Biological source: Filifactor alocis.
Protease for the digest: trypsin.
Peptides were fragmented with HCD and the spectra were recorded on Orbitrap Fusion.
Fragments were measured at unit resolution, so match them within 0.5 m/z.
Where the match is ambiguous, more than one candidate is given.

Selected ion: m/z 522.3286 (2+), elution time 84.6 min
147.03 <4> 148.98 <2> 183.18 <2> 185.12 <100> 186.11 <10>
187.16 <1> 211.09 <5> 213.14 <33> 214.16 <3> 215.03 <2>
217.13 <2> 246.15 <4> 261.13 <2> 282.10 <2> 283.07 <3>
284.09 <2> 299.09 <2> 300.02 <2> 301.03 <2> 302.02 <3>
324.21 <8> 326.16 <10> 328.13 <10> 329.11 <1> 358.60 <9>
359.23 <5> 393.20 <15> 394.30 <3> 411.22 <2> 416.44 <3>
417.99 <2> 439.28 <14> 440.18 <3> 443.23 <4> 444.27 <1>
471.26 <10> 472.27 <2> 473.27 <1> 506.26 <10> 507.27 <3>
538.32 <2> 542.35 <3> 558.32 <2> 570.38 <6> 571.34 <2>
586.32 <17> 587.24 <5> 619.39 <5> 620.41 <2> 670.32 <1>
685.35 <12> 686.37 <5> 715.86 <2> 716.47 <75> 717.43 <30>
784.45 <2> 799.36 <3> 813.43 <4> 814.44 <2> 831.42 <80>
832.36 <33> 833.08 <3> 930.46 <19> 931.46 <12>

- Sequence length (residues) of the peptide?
  Peptide length = 9 residues.

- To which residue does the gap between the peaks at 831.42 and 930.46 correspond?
  The difference is 99.04, which corresponds to valine (V), residue mass 99.07.

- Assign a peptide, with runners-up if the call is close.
  1) IVDPLLFVK (confidence 99%)

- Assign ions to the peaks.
  147.03 y1
185.12 a2
213.14 b2
246.15 y2
328.13 b3
358.60 y6^2
393.20 y3
394.30 y3 13C
506.26 y4
507.27 y4 13C
538.32 b5
619.39 y5
620.41 y5 13C
716.47 y6
717.43 y6 13C
813.43 y7-H2O
831.42 y7
832.36 y7 13C
930.46 y8
931.46 y8 13C

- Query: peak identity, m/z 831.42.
  The identity of the m/z 831.42 peak is y7: the last 7 residues (DPLLFVK), charge 1+.

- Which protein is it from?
  SPFH domain-containing protein (HMPREF0389_01374, D6GTD6), residues 174 to 182.

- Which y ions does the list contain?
  y1, y2, y3, y4, y5, y6, y7 and y8.